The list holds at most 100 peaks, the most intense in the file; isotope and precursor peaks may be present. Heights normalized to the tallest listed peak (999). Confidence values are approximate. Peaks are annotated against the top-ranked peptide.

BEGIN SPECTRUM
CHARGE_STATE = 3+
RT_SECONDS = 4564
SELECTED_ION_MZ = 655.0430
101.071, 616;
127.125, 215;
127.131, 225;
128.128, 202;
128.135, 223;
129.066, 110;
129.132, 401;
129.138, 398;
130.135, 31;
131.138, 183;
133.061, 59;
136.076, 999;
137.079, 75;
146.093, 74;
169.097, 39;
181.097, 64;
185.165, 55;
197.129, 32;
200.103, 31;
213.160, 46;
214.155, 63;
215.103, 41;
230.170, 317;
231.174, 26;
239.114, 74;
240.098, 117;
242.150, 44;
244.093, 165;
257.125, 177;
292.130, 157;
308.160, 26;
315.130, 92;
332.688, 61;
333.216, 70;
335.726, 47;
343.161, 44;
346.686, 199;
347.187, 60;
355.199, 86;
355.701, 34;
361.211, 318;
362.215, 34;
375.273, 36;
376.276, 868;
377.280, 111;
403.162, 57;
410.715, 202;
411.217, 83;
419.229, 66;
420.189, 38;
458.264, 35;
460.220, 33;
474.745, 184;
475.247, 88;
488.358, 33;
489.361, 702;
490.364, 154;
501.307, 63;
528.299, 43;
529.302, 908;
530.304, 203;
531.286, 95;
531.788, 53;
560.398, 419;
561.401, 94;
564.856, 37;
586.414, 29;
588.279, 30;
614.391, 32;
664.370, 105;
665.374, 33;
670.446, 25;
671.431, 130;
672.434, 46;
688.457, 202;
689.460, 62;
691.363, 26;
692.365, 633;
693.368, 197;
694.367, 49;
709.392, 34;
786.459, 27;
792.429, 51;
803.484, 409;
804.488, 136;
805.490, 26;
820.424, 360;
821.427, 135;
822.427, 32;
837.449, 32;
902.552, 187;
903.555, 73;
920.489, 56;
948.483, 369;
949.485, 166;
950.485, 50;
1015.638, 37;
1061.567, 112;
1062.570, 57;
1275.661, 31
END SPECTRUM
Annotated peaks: 376.28 -> y1, 489.36 -> y2, 560.40 -> y3, 688.46 -> y4, 803.48 -> y5, 902.55 -> y6, 1015.64 -> y7, 361.21 -> b1, 458.26 -> b2, 529.30 -> b3, 692.37 -> b4, 820.42 -> b5, 948.48 -> b6, 1061.57 -> b7, 1275.66 -> b9, 670.45 -> y4-H2O, 671.43 -> y4-NH3, 786.46 -> y5-NH3, 333.22 -> a1, 501.31 -> a3, 664.37 -> a4, 792.43 -> a5, 920.49 -> a6, 169.10 -> int. PA, 185.17 -> int. LV-CO, 200.10 -> int. QA, 213.16 -> int. LV, 214.16 -> int. QL-CO, 215.10 -> int. VD, 242.15 -> int. QL, 244.09 -> int. DQ, 257.13 -> int. QQ, 292.13 -> int. YQ, 315.13 -> int. DQA, 343.16 -> int. VDQ, 420.19 -> int. YQQ, 460.22 -> int. PAYQ, 588.28 -> int. PAYQQ, 101.07 -> immonium Q, 136.08 -> immonium Y, 230.17 -> cleaved tag, 127.13 -> reporter ion, 127.13 -> reporter ion, 128.13 -> reporter ion, 128.14 -> reporter ion, 129.13 -> reporter ion, 129.14 -> reporter ion, 130.14 -> reporter ion, 131.14 -> reporter ion, 137.08 -> immonium Y 13C, 231.17 -> cleaved tag 13C, 362.22 -> b1 13C, 377.28 -> y1 13C, 490.36 -> y2 13C, 530.30 -> b3 13C, 561.40 -> y3 13C, 665.37 -> a4 13C, 672.43 -> y4-NH3 13C, 689.46 -> y4 13C, 693.37 -> b4 13C, 694.37 -> b4 13C2, 804.49 -> y5 13C, 805.49 -> y5 13C2, 821.43 -> b5 13C, 822.43 -> b5 13C2, 903.56 -> y6 13C, 949.49 -> b6 13C, 950.49 -> b6 13C2, 1062.57 -> b7 13C
Ranking: {"(+229.16)-MPAYQQLVDQAIK(+229.16)": "99%"}
PTMs: a TMT 6/10/11-plex tag on the N-terminus and a TMT 6/10/11-plex tag on K13; Elemental formula: C83[13C]8H149N19[15N]2O24S; Theoretical neutral mass: 1962.1014 Da; Bonds covered: 12 of 12; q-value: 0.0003; Precursor neutral mass: 1962.107 Da

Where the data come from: Taxonomy: Oreochromis niloticus niloticus. The sample: fraction: 5. The proteins underwent trypsin digestion. The instrument was Q Exactive, and the fragmentation method was HCD.